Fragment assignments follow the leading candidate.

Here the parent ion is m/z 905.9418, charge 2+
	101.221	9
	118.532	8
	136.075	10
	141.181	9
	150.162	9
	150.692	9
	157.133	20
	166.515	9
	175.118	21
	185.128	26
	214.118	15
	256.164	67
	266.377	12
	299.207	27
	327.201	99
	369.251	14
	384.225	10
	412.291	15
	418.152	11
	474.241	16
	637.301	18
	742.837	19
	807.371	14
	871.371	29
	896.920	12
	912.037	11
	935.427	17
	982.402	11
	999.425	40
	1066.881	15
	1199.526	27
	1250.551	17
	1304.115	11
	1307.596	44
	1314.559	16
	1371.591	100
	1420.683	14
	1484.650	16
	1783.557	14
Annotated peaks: 175.118 is y1+ +R | 474.241 is y5+ | 637.301 is y6+ +Y | 871.371 is y8+ +SM(ox) | 999.425 is y9+ +Q | 1199.526 is y11+ +TV | 1314.559 is y12+ +D | 1371.591 is y13+ +G | 1484.650 is y14+ +I | 742.837 is y14++ | 185.128 is b2+ +LA | 256.164 is b3+ +A | 327.201 is b4+ +A | 807.371 is y8-CH4SO+ | 935.427 is y9-CH4SO+ | 982.402 is y9-NH3+ | 1307.596 is y13-CH4SO+ | 1420.683 is y14-CH4SO+ | 157.133 is a2+ | 299.207 is a4+ | 896.920 is p-H2O++ | 214.118 is internal AAA | 136.075 is immonium Y
Sequences that fit:
  LAAAIGDTVQSM(ox)YGNGAR, probability 99%
Mods: oxidation on M12; Formula: C75H123N23O27S; Explained intensity: 79%; From protein: Uncharacterized protein (AXG93_412s1270, A0A176VMU1); Position in protein: 243-260; Taxon: Marchantia polymorpha; Neutral mass: 1809.869 Da

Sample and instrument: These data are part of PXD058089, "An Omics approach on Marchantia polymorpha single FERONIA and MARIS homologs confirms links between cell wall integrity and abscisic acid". Sample origin: Marchantia polymorpha. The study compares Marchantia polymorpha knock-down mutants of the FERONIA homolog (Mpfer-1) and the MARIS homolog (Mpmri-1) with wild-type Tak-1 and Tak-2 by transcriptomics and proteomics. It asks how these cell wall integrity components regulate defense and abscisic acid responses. The proteins were cleaved with trypsin. Spectra were recorded on Q Exactive Plus using HCD fragmentation.